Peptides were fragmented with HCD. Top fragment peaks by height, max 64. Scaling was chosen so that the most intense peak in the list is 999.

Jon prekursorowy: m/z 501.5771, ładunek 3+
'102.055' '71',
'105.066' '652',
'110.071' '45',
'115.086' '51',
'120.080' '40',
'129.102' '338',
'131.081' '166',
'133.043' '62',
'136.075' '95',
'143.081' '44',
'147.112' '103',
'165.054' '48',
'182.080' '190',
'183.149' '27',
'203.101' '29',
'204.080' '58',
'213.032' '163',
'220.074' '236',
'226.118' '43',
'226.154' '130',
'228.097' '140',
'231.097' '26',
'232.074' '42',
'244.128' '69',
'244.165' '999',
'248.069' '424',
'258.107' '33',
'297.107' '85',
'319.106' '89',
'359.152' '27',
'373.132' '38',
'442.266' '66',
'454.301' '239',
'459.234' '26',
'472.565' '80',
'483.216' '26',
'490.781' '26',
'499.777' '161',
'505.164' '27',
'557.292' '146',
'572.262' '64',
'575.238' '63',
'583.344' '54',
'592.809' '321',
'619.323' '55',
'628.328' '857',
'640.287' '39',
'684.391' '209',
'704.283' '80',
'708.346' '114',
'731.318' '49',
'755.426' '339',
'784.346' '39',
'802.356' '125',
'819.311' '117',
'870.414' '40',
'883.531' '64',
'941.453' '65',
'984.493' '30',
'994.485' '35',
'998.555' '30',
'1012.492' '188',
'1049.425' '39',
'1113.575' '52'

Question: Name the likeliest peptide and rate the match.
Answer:
1) SC(cam)AADDKATEPLPK, probability 99%

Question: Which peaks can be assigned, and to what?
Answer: Imm-E 102.06, internal AA-CO 115.09, y1-H2O 129.10, Imm-C(cam) 133.04, internal AA 143.08, y1 147.11, internal TE-CO 203.10, internal C(cam)A-CO 204.08, a2 220.07, y2-H2O 226.15, internal TE 231.10, internal C(cam)A 232.07, internal DK 244.13, y2 244.17, b2 248.07, internal AAD 258.11, b3 319.11, internal DDK 359.15, internal AADD 373.13, y8 2+ 442.27, y4 454.30, y13 3+ 472.57, y9 2+ 499.78, b5 505.16, y10 2+ 557.29, y5 583.34, y11 2+ 592.81, y12-H2O 2+ 619.32, y12 2+ 628.33, y6 684.39, y13 2+ 708.35, y7 755.43, y9 998.56, b10 1049.43, y10 1113.58